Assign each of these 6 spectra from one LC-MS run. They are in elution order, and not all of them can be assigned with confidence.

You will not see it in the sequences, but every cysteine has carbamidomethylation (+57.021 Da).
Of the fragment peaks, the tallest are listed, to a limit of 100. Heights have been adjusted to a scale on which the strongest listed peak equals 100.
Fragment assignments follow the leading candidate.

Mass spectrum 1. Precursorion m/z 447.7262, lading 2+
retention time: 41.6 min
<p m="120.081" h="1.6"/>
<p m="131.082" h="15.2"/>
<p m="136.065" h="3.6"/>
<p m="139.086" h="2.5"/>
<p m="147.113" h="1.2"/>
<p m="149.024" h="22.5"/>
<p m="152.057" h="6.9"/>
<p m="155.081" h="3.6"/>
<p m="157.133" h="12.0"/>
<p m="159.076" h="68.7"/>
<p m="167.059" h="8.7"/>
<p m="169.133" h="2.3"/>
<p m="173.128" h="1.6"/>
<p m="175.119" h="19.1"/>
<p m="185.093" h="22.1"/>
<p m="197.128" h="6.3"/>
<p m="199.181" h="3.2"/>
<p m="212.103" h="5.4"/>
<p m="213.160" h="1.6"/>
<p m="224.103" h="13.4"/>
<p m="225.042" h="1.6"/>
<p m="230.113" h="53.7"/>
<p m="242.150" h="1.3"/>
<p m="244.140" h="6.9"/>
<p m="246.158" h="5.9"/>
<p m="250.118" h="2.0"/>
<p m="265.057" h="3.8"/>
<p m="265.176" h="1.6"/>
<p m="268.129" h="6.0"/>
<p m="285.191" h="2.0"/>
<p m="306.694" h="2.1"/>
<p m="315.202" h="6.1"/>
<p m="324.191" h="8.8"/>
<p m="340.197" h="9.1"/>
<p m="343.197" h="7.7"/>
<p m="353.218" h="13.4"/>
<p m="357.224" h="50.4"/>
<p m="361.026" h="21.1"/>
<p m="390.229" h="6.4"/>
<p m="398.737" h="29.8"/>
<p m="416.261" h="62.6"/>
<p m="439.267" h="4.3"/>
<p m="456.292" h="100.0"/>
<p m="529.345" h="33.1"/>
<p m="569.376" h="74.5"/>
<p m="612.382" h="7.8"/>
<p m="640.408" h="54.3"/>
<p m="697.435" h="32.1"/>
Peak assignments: y1 (175.12), y2 (246.16), y4 (416.26), y5 (529.35), y5++ (265.18), b2 (185.09), y6-H3PO4 (612.38), y6-H3PO4++ (306.69), b3-H3PO4 (268.13), precursor-H3PO4++ (398.74), internal GIA (242.15)
Top candidate: SPT[Phospho]LGIAR, probability 0.60 / S[Phospho]PTLGIAR, probability 0.35
The fragments leave the site open.
Neutral mass: 893.438 Da

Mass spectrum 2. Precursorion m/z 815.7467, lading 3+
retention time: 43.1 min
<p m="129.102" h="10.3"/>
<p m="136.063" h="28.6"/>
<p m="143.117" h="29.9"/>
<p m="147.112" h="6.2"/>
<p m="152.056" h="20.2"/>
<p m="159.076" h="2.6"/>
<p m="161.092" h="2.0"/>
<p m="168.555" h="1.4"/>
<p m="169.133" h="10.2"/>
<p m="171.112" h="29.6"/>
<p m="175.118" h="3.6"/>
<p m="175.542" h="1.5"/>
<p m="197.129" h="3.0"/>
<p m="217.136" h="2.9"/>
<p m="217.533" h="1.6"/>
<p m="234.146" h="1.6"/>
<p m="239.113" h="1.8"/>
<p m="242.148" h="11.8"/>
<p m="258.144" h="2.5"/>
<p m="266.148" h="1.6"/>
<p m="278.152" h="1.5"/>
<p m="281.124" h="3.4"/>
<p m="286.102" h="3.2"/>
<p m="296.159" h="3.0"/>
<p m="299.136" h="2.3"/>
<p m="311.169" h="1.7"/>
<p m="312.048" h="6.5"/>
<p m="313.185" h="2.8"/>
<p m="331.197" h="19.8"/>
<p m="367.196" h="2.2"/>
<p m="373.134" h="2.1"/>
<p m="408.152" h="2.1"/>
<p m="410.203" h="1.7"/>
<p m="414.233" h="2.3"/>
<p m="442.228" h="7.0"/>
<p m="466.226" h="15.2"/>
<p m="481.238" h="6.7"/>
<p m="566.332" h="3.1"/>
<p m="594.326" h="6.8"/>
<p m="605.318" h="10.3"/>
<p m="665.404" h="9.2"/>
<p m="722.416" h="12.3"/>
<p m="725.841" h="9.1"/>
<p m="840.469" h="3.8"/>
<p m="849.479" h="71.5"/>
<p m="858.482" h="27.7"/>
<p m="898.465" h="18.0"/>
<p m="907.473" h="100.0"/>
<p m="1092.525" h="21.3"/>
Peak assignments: y1 (147.11), y2 (234.15), y3 (331.20), y10 (1092.53), y17++ (907.47), b2 (171.11), b3 (242.15), y1-H2O (129.10), y3-H2O (313.19), y4-H3PO4 (414.23), y17-H3PO4++ (858.48), y17-H2O++ (898.47), b4-H2O (311.17), a2 (143.12), internal AS (159.08), internal PV-CO (169.13), internal PV (197.13), internal PPT (296.16), internal PPTA (367.20), internal PPTAN (481.24), internal PPTANI (594.33)
Top candidate: GIASTSDPPTANIKPTPVVST[Phospho]PSK, probability 0.60 / GIASTSDPPTANIKPTPVVS[Phospho]TPSK, probability 0.15 / GIASTSDPPTANIKPT[Phospho]PVVSTPSK, probability 0.10
The fragments leave the site open.
Neutral mass: 2444.218 Da

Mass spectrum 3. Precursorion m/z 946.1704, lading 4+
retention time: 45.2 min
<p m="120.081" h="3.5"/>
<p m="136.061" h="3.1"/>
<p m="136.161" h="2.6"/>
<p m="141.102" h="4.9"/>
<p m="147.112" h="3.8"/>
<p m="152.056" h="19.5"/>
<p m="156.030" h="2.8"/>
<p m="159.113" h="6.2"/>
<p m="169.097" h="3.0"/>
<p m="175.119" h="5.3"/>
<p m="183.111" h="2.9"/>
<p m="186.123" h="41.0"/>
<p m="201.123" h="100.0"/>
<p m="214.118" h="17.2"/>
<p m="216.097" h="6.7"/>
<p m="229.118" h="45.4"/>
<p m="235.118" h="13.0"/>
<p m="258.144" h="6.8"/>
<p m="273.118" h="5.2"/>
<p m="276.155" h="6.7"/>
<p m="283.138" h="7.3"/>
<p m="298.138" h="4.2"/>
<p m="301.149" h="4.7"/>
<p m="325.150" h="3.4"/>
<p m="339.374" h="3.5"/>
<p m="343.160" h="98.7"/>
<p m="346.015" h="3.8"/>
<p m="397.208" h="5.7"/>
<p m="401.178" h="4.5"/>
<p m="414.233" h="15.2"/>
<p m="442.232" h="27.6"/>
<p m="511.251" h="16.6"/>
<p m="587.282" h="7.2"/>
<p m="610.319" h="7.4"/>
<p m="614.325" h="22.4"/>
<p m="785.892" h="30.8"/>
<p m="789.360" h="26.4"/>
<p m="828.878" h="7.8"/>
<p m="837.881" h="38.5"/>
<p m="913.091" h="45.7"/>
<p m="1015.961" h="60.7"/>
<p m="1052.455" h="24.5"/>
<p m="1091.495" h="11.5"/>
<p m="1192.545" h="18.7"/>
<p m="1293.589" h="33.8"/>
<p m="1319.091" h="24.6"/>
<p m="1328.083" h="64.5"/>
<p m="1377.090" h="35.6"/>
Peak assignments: y1 (147.11), y2 (276.16), y10 (1091.50), y11 (1192.55), y12 (1293.59), y14++ (789.36), y15++ (837.88), y18++ (1015.96), b2 (229.12), b3 (343.16), b4 (442.23), y2-H2O (258.14), y15-H2O++ (828.88), b3-H2O (325.15), b5-H2O (511.25), b6-H2O (610.32), a2 (201.12), a4 (414.23), internal NV-CO (186.12), internal NV (214.12), internal SQ (216.10), internal PH (235.12), internal GSQ (273.12), internal NVS-H2O (283.14), internal NVS (301.15), internal GSQQ (401.18), Imm-F (120.08)
Top candidate: DINVSVGSQQPDTKDS[Phospho]PVCPHFTTNGNENSSIEK, probability 0.50 / DINVSVGS[Phospho]QQPDTKDSPVCPHFTTNGNENSSIEK, probability 0.15 / DINVS[Phospho]VGSQQPDTKDSPVCPHFTTNGNENSSIEK, probability 0.15 / DINVSVGSQQPDT[Phospho]KDSPVCPHFTTNGNENSSIEK, probability 0.05
The fragments leave the site open.
Neutral mass: 3780.652 Da

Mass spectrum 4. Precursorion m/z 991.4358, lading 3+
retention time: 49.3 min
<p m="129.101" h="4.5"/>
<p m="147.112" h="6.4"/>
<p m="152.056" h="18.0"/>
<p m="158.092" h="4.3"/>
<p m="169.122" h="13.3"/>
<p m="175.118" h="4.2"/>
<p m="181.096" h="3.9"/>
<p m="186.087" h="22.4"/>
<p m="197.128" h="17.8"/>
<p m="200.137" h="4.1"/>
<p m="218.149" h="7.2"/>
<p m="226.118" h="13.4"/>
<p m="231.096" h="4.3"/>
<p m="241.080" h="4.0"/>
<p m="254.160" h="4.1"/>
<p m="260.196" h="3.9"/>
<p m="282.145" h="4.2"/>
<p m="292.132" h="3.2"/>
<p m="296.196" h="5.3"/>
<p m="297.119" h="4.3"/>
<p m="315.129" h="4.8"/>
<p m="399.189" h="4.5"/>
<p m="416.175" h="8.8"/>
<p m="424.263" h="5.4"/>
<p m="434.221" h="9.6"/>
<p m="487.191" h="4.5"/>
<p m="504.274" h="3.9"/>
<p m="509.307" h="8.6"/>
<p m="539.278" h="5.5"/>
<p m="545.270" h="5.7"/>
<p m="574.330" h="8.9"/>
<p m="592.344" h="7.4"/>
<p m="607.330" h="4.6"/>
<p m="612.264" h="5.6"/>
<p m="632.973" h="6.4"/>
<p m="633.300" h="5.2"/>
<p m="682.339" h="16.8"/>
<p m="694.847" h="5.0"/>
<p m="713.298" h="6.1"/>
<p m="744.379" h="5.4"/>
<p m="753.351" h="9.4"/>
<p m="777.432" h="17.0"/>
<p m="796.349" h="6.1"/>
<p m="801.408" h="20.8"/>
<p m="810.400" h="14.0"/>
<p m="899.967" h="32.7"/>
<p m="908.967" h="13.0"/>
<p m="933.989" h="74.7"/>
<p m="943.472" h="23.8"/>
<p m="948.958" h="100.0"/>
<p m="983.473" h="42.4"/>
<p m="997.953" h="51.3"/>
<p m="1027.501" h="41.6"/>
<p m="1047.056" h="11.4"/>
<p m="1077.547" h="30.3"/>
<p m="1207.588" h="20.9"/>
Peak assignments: y1 (147.11), y2 (218.15), y4 (434.22), y6 (682.34), y7 (810.40), y10 (1077.55), y10++ (539.28), b2 (186.09), b3 (315.13), b4 (416.18), b7 (713.30), y1-H2O (129.10), y2-H2O (200.14), y5-H2O++ (282.15), b3-H2O (297.12), b8-H2O (796.35), a2 (158.09)
Top candidate: NAETPAETPTTAEACS[Phospho]PSPAVQTFSEAK, probability 0.40 / NAETPAETPTTAEACSPS[Phospho]PAVQTFSEAK, probability 0.30 / NAETPAET[Phospho]PTTAEACSPSPAVQTFSEAK, probability 0.15 / another sequence or form, probability 0.15
The fragments leave the site open.
Neutral mass: 2971.286 Da

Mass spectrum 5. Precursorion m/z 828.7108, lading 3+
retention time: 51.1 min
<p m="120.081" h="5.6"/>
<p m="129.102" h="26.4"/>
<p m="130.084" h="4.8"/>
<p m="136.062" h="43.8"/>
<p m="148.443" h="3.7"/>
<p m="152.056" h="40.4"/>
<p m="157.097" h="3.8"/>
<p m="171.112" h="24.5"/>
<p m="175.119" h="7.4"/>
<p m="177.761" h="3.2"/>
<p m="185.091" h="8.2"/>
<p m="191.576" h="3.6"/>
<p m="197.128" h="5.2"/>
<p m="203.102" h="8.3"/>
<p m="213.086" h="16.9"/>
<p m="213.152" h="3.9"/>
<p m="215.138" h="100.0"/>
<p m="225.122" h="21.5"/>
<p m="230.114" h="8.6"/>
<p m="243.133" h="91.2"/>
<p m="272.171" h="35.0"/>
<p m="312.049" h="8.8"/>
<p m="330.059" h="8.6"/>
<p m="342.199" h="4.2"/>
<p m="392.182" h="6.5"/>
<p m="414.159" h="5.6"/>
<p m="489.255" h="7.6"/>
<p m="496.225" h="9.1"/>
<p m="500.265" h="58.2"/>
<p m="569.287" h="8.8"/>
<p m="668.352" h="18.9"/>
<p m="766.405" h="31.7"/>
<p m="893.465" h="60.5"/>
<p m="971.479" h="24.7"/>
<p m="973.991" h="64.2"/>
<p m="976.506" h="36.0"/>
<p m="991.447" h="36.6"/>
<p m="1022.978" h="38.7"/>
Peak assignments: y1 (175.12), y2 (272.17), y4 (500.27), y8 (991.45), y8++ (496.23), b2 (243.13), b3 (342.20), y5-H3PO4 (569.29), y6-H3PO4 (668.35), y8-H3PO4 (893.47), y18-H3PO4++ (1022.98), b2-H2O (225.12), a2 (215.14), internal PD-CO (185.09), internal VP (197.13), internal PD (213.09), internal TQ (230.11), internal PDSN (414.16)
Top candidate: ELVPDSNSTQLKT[Phospho]PQVS[Phospho]PMPR, probability 0.35 / ELVPDS[Phospho]NSTQLKTPQVS[Phospho]PMPR, probability 0.25 / ELVPDSNS[Phospho]TQLKTPQVS[Phospho]PMPR, probability 0.20 / ELVPDSNST[Phospho]QLKTPQVS[Phospho]PMPR, probability 0.10
The fragments leave the site open.
Neutral mass: 2483.111 Da

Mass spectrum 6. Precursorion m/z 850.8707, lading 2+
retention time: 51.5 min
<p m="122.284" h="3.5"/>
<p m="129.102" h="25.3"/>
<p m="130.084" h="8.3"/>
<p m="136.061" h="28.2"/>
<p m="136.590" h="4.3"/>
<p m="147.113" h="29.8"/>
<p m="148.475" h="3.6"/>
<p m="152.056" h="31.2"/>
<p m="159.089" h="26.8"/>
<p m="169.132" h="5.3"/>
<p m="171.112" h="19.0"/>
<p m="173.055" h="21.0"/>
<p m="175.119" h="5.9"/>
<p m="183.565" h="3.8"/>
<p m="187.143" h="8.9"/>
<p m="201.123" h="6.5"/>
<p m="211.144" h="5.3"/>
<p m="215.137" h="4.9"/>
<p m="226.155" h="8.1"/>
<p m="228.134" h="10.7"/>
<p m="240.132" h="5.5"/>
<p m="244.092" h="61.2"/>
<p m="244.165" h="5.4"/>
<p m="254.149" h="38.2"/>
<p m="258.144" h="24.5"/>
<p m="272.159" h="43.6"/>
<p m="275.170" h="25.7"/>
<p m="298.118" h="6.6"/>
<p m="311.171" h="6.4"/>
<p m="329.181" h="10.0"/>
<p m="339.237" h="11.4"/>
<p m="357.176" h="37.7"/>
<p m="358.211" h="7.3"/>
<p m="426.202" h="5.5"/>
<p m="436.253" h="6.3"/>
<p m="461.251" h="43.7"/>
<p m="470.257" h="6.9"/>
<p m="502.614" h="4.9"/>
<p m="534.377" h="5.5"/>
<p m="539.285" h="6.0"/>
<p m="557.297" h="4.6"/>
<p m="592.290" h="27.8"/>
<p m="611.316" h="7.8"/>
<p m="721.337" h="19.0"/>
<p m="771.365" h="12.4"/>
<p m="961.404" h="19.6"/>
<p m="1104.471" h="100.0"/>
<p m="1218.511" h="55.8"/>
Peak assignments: y1 (147.11), y2 (275.17), y3 (461.25), y4 (592.29), y5 (721.34), b2 (171.11), b3 (272.16), y1-H2O (129.10), y1-NH3 (130.08), y2-NH3 (258.14), y7-NH3 (961.40), y9-H3PO4 (1104.47), y10-H3PO4 (1218.51), b3-H2O (254.15), b6-NH3 (539.29), a3 (244.17), internal TL-CO (187.14), internal TL (215.14), internal LN (228.13), internal TLN-H2O (311.17), internal TLN (329.18)
Top candidate: LGTLNGS[Phospho]QEEMWQK, probability 0.99
Neutral mass: 1699.727 Da

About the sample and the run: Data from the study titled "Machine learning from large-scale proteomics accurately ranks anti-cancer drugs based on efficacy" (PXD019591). Sampled organism(s): Homo sapiens. Conditions of this sample: material: cancer cell line. The proteins had been digested by trypsin. The instrument used was Q Exactive Plus.